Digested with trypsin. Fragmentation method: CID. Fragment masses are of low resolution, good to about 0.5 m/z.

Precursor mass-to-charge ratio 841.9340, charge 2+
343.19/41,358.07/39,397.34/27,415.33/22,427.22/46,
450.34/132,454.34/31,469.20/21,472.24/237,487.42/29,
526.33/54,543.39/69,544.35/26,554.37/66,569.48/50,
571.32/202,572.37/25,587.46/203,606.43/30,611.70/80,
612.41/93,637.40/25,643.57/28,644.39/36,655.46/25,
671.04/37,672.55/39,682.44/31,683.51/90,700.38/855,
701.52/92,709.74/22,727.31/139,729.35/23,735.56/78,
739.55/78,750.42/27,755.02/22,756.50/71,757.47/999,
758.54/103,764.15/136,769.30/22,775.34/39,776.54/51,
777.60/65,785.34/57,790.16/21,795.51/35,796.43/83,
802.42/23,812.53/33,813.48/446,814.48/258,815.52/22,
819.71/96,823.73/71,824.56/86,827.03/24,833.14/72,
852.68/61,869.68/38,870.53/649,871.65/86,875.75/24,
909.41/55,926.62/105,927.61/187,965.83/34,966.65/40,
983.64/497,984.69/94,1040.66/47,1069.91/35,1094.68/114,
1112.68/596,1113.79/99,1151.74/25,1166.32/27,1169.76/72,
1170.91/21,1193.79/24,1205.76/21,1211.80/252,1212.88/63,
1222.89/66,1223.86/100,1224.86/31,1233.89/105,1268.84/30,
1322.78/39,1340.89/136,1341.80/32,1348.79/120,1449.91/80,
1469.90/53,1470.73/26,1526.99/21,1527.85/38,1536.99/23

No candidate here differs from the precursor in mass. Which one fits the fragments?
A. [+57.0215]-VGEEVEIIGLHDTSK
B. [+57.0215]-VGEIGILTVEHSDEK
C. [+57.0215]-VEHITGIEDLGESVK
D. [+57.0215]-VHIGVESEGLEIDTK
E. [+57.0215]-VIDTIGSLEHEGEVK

A, that is, [+57.0215]-VGEEVEIIGLHDTSK.

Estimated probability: 0.90
Peak identities:
343.19 → b3
450.34 → y4
454.34 → b4-18
472.24 → b4
543.39 → a5
571.32 → b5
572.37 → b5 13C
587.46 → y5
606.43 → y11^2
683.51 → y6-17
700.38 → b6 or y6
739.55 → y7-18
757.47 → y7
758.54 → y7 13C
764.15 → y14^2
795.51 → b7-18
813.48 → b7
814.48 → b7 13C
870.53 → y8
871.65 → y8 13C
926.62 → b8
966.65 → y9-17
983.64 → y9
984.69 → y9 13C
1094.68 → y10-18
1112.68 → y10
1113.79 → y10 13C
1193.79 → y11-18
1205.76 → a11
1211.80 → y11
1212.88 → y11 13C
1322.78 → y12-18
1340.89 → y12
1341.80 → y12 13C
1348.79 → b12
1449.91 → b13
1469.90 → y13
1470.73 → y13 13C
1526.99 → y14